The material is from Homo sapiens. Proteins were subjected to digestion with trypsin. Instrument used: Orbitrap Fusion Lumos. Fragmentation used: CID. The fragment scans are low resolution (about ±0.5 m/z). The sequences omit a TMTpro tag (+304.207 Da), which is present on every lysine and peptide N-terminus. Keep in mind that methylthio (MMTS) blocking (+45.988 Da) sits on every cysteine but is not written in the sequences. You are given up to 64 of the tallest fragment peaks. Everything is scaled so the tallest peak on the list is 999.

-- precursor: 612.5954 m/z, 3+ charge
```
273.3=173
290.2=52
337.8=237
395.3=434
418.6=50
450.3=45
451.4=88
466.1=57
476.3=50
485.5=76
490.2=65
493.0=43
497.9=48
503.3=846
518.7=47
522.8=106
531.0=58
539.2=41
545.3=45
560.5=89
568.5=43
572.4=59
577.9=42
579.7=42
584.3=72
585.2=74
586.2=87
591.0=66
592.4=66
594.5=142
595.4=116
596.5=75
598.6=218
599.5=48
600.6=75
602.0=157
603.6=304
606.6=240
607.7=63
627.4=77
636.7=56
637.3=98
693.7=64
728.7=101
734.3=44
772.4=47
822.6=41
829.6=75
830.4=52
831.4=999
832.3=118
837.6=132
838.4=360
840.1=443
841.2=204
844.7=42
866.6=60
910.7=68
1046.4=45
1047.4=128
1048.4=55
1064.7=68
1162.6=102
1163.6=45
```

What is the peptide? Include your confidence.
CMMDTDDEVRDR
Chance of being right: 99%

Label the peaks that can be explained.
mz,ion
273.3,y4²⁺ or y2-NH3
290.2,y2
337.8,y5²⁺
395.3,y6²⁺
503.3,y8²⁺
545.3,y4
585.2,b2
606.6,p-H2O³⁺
637.3,b8-H2O²⁺
831.4,b4 or b11²⁺
1047.4,b6
1048.4,b6 M+1
1162.6,b7
1163.6,b7 M+1

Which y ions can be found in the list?
y2, y4, y5, y6 and y8.

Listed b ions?
b2, b6 and b7.